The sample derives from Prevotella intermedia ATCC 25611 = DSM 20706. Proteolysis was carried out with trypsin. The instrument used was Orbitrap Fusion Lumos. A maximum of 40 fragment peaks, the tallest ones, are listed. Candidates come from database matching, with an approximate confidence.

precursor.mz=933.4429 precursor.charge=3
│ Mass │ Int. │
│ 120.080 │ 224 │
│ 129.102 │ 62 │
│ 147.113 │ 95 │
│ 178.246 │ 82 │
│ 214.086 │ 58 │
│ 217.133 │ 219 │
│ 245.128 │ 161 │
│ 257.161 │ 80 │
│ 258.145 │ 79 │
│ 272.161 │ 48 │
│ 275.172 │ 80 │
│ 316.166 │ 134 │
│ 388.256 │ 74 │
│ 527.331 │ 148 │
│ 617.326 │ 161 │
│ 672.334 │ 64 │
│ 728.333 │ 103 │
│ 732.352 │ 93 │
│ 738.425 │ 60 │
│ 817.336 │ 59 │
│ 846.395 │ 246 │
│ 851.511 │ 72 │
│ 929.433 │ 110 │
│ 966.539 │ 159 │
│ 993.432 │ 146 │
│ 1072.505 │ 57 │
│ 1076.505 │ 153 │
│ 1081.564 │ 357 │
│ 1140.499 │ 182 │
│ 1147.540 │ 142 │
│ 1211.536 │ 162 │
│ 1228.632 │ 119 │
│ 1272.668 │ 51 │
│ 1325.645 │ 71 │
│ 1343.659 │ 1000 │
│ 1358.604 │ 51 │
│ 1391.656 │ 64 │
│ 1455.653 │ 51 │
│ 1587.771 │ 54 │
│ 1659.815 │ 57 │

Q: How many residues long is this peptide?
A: Number of residues: 25.

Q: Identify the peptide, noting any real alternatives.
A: TGLVRPNIDDFDPFAFM(ox)NDGGDIQK
Confidence: 0.99
Other possibilities: -

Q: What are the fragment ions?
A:
  120.08 immonium F
  129.10 y1-H2O
  147.11 y1
  217.13 int(PF-CO)
  245.13 int(PF)
  257.16 y2-H2O
  258.15 y2-NH3
  272.16 b3
  275.17 y2
  316.17 int(PFA)
  388.26 y3
  527.33 b5
  617.33 y6
  672.33 b12^2
  728.33 y13^2
  732.35 y7
  738.43 b7
  846.40 y8
  851.51 b8
  929.43 y9-CH4SO
  966.54 b9
  993.43 y9
  1076.51 y10-CH4SO
  1081.56 b10
  1140.50 y10
  1147.54 y11-CH4SO
  1211.54 y11
  1228.63 b11
  1325.65 b12-H2O
  1343.66 b12
  1358.60 y12
  1391.66 y13-CH4SO
  1455.65 y13
  1587.77 b14

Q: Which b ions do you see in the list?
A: b3, b5, b7, b8, b9, b10, b11, b12 and b14.